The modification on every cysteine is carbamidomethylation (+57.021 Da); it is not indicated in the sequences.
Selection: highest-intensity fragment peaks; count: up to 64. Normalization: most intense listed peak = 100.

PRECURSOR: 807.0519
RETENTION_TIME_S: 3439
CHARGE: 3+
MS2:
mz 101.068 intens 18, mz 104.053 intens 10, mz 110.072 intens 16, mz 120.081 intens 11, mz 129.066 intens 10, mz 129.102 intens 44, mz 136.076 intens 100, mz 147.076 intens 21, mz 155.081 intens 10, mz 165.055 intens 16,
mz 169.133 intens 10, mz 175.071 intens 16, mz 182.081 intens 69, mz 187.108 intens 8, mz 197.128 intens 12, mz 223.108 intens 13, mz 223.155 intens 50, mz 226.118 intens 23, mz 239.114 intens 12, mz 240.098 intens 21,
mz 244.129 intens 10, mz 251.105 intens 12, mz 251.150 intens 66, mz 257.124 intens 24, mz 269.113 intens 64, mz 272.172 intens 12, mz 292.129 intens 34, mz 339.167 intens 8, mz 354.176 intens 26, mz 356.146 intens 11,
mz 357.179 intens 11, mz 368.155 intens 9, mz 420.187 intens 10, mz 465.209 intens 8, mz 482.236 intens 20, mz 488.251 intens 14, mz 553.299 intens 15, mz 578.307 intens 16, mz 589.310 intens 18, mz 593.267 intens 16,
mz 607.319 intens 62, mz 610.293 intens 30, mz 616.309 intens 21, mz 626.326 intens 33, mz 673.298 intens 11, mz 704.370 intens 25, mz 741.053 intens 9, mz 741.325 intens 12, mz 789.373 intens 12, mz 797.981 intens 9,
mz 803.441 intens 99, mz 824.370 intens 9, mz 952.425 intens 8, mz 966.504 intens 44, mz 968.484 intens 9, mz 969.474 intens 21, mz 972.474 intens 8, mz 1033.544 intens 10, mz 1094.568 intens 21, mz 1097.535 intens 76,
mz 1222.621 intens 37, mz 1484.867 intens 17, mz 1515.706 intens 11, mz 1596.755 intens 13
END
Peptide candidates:
* HIPTSAPVYQQPQQQQMTSSY	0.99
Modifications: none
Elemental formula: C105H159N29O35S
Mass error: +2.7 ppm
Explained intensity: 66%
Bonds covered: 10 of 20
Taxon: Mus musculus
Measured neutral mass: 2418.134 Da
Fragment matches: 104.053: immonium M, 110.072: immonium H, 136.076: immonium Y, 147.076: internal-SS-CO, 169.133: internal-PV-CO, 175.071: internal-SS, 182.081: y1, 197.128: internal-PV, 223.155: a2, 226.118: internal-QP, 251.105: y2-H2O, 251.150: b2, 257.124: internal-QQ, 269.113: y2, 292.129: internal-YQ, 354.176: internal-QQP, 356.146: y3, 357.179: internal-PTSA, 420.187: internal-YQQ, 482.236: internal-QQPQ, 488.251: internal-PVYQ, 553.299: internal-PTSAPV, 589.310: b6-H2O, 607.319: b6, 610.293: internal-PQQQQ, 616.309: internal-PVYQQ, 704.370: b7, 803.441: b8, 966.504: b9, 1094.568: b10, 1222.621: b11

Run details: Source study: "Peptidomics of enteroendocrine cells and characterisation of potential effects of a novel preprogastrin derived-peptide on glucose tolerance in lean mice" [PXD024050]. Sample species: Mus musculus. Keep in mind that nobody digested this sample with a protease before measuring it. Source instrument: Q Exactive.